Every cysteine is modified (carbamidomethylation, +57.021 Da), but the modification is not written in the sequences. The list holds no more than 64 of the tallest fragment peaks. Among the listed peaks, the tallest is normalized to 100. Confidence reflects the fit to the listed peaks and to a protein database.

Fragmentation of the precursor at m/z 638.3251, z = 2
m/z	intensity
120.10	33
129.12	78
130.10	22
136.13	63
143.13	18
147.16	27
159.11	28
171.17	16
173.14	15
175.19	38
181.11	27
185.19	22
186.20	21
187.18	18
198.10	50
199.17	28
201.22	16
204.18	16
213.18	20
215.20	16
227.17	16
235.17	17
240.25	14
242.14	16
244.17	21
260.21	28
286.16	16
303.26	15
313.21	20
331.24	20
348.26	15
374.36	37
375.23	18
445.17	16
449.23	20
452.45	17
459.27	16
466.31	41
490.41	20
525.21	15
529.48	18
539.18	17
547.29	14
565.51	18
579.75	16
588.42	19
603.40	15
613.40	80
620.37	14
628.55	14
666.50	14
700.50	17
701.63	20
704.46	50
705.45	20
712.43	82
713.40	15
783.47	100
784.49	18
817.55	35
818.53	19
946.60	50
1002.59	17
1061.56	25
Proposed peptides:
#1 TGDGQITIDDLK, 90%
PTMs: none
Elemental formula: C53H90N14O22
Monoisotopic mass: 1274.6354 Da
Error: +0.2 ppm
Intensity explained: 26%
Bonds covered: 10 of 11
From protein: EF-hand domain-containing protein (A0A913YI27)
Location: 126-137
Observed mass: 1274.636 Da
Order taken from the database: T1-G2
Identified fragments: 147.16 -> y1 | 260.21 -> y2 | 375.23 -> y3 | 490.41 -> y4 | 603.40 -> y5 | 704.46 -> y6 | 817.55 -> y7 | 1002.59 -> y9 | 159.11 -> b2 | 331.24 -> b4 | 459.27 -> b5 | 129.12 -> y1-H2O | 242.14 -> y2-H2O | 313.21 -> b4-H2O | 303.26 -> a4 | 705.45 -> y6 isotope | 818.53 -> y7 isotope

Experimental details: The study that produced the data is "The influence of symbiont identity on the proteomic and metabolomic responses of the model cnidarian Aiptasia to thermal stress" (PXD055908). The sample was sourced from Exaiptasia diaphana. Sample conditions: material: host tissue fraction (symbionts removed). Proteins were subjected to digestion with trypsin. Instrument and fragmentation method: Orbitrap Fusion Lumos, HCD. Low-resolution MS/MS; allow 0.5 m/z on fragment masses.